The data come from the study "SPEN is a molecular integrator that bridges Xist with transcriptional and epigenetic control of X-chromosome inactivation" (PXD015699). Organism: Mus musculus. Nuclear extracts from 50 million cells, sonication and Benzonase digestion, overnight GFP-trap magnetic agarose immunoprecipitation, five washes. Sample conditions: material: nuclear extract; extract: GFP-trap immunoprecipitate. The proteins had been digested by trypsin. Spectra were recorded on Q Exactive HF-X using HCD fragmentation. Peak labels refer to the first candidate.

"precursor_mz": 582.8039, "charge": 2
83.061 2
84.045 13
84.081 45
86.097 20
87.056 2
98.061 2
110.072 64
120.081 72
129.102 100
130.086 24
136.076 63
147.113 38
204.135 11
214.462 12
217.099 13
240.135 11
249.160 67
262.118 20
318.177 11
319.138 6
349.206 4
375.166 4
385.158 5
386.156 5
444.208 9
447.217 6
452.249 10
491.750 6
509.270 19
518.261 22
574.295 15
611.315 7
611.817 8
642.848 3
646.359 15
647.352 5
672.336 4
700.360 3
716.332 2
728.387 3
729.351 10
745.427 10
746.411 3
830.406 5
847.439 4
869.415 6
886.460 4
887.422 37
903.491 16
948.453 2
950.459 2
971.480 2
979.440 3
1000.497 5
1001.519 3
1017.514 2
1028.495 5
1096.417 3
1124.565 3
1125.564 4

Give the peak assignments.
147.113: y1; 204.135: y2; 318.177: y3; 447.217: y4; 518.261: y5; 646.359: y6; 745.427: y7; 903.491: y9; 452.249: y9^2; 509.270: y10^2; 262.118: b2; 319.138: b3; 647.352: b6; 847.439: b8; 129.102: y1-18; 130.086: y1-17; 728.387: y7-17; 886.460: y9-17; 830.406: b8-17; 1000.497: b10-18; 574.295: precursor-17^2; 84.045: imm. E-18; 84.081: imm. K-17; 87.056: imm. N; 120.081: imm. F

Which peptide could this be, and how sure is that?
FNGTVKAENGK
Confidence: high, 99%